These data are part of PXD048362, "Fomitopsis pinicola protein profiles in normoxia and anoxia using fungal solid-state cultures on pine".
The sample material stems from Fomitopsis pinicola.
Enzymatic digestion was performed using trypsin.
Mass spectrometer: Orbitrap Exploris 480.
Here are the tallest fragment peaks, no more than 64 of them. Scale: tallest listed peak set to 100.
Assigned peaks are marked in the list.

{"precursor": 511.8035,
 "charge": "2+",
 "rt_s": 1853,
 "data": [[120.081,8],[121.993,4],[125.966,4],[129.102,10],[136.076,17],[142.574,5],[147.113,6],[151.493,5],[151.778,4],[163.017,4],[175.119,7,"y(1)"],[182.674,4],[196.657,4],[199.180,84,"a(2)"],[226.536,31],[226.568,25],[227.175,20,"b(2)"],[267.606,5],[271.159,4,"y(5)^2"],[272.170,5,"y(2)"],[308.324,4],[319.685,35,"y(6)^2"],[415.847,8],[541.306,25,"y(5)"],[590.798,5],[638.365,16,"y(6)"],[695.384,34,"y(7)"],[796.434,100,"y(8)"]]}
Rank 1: LITGPPATPR
Confidence: high, 99%
Modified residues: none | Formula: C46H79N13O13 | Explained intensity: 68% | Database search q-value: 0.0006 | Neutral mass: 1021.592 Da